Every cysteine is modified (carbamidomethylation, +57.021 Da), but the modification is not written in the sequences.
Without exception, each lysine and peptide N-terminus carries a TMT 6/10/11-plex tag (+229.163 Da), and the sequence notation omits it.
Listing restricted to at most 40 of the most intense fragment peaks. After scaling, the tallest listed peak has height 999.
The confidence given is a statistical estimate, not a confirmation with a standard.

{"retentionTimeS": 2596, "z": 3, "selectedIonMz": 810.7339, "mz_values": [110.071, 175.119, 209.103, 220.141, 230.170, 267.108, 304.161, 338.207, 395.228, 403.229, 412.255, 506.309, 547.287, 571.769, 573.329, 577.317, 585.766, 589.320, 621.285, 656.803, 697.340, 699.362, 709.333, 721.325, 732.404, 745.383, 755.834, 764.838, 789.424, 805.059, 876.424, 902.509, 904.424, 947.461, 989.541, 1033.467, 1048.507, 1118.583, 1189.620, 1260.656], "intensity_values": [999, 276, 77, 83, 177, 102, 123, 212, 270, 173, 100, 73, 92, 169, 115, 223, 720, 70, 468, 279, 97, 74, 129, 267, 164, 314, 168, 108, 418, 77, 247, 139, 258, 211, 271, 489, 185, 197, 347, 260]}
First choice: AFEPDDEHAAESLGPELFAR
Probability correct: 99%
Mods: only the fixed ones
Precursor error: +4.0 ppm
Explained intensity: 75%
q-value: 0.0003
Protein: Probable cytosol aminopeptidase (pepA, A0ABX6NJZ2)
Position in protein: 22-41
Precursor neutral mass: 2429.180 Da
Termini: one end was not made by the enzyme
Residues the ladder does not order: A1-E3, P4-D6, P15-E16, L17-A19
Peaks accounted for: y1 = 175.12 | y4 = 506.31 | y6 = 732.40 | y7 = 789.42 | y8 = 902.51 | y9 = 989.54 | y10 = 1118.58 | y11 = 1189.62 | y12 = 1260.66 | y13 2+ = 699.36 | b3 = 577.32 | b6 = 904.42 | b7 = 1033.47 | b8 2+ = 585.77 | b9 2+ = 621.29 | b10 2+ = 656.80 | b11 2+ = 721.33 | b12 2+ = 764.84 | b12-H2O 2+ = 755.83 | a6 = 876.42 | prec-NH3 3+ = 805.06 | int. HA = 209.10 | int. EH = 267.11 | immonium H = 110.07 | whole tag = 230.17

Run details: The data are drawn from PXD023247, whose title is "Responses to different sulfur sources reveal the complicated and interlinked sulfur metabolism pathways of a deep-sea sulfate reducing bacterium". Organism: Oceanidesulfovibrio marinus. Conditions of this sample: run type: fraction series; strain: CS1; material: cells. The proteins underwent trypsin digestion. Instrument: Q Exactive Plus, HCD.